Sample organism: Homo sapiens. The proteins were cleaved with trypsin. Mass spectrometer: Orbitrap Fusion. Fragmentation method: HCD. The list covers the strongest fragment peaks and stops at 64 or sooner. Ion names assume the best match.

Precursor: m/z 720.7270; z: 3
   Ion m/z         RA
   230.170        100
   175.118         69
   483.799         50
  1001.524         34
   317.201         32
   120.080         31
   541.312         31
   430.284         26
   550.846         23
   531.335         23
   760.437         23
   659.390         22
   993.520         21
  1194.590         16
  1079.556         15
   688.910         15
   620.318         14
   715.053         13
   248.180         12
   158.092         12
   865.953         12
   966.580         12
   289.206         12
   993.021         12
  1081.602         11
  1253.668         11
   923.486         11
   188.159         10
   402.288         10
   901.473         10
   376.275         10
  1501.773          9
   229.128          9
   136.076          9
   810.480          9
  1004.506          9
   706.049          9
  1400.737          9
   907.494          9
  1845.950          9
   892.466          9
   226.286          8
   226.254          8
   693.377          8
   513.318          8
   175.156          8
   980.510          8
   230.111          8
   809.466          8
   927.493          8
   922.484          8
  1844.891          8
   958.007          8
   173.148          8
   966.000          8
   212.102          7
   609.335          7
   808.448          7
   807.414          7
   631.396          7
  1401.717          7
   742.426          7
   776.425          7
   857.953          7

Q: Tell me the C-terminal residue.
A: R, arginine.

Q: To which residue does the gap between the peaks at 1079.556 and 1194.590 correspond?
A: Difference 115.034, in line with aspartate (D) (residue mass 115.027).

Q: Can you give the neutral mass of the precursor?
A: The neutral mass is 2159.159 Da, from (m/z − 1.00728) × 3.

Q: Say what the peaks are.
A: 175.118 is y1 +R; 609.335 is y5; 966.580 is y6 +K(+229.16); 483.799 is y6^2+; 1081.602 is y7 +D; 541.312 is y7^2+; 1253.668 is y9 +GD; 1400.737 is y10 +F; 1501.773 is y11 +T; 865.953 is y13^2+ +TQ; 922.484 is y14^2+ +L; 317.201 is b1 +(+229.16)-S; 430.284 is b2 +L; 531.335 is b3 +T; 659.390 is b4 +Q; 760.437 is b5 +T; 907.494 is b6 +F; 1079.556 is b8 +GD; 1194.590 is b9 +D; 776.425 is b10^2+ +K(+229.16); 857.953 is b11^2+ +Y; 901.473 is b12^2+ +S; 958.007 is b13^2+ +L; 993.520 is b14^2+ +A; 158.092 is y1-17; 229.128 is y2-17; 513.318 is b3-18; 742.426 is b5-18; 892.466 is b12-18^2+; 289.206 is a1; 402.288 is a2; 631.396 is a4; 715.053 is precursor-17^3+; 212.102 is int(TQ-18); 230.111 is int(TQ); 120.080 is Imm-F; 136.076 is Imm-Y; 230.170 is intact tag

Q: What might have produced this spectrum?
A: (+229.16)-SLTQTFGDDK(+229.16)YSLAR - 0.99

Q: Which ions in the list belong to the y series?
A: y1, y5, y6, y7, y9, y10, y11, y13 and y14.